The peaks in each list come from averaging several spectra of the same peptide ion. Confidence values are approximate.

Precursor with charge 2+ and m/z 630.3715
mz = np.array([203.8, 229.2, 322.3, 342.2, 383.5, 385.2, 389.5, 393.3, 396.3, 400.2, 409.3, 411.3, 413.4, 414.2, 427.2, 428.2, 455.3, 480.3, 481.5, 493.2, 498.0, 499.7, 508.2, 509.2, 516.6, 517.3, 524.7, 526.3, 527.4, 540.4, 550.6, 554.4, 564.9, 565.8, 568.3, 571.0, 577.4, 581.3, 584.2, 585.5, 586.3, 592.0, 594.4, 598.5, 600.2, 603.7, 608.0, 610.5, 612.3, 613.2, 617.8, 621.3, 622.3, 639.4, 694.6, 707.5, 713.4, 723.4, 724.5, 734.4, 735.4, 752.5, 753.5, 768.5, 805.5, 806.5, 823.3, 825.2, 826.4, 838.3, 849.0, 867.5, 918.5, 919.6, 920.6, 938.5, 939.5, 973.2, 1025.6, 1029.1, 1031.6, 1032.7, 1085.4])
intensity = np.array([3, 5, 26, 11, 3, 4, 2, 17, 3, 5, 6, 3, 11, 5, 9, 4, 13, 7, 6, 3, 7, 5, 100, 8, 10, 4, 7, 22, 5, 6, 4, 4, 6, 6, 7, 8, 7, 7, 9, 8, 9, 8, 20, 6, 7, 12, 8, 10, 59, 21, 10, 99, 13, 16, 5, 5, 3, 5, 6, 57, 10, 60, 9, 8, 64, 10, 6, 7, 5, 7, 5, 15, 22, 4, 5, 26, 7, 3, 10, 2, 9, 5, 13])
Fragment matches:
| m/z | ion |
|---|---|
| 229.2 | b2 |
| 322.3 | y2 |
| 342.2 | b3 |
| 393.3 | y3 |
| 427.2 | a4 |
| 455.3 | b4 |
| 508.2 | y4 |
| 509.2 | y4 iso1 |
| 526.3 | b5 |
| 527.4 | b5 iso1 |
| 639.4 | b6 |
| 724.5 | a7 |
| 734.4 | y6 |
| 735.4 | y6 iso1 |
| 752.5 | b7 |
| 753.5 | b7 iso1 |
| 805.5 | y7 |
| 806.5 | y7 iso1 |
| 867.5 | b8 |
| 918.5 | y8 |
| 919.6 | y8 iso1 |
| 920.6 | b9-H2O |
| 938.5 | b9 |
| 939.5 | b9 iso1 |
| 1031.6 | y9 |
| 1032.7 | y9 iso1 |
Interpretation: LDIIALLDAFR (secure)
Chemical formula: C59H98N14O16
Monoisotopic mass: 1258.7285 Da
Explained intensity: 50%
From protein: Histone-lysine N-methyltransferase set5 (set5, O74467)
Taxon: Schizosaccharomyces pombe
Stretches of unproven order: L1-D2, F10-R11

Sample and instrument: Derived from Schizosaccharomyces pombe. The data were collected using CID fragmentation. Fragment m/z values are accurate only to about 0.5.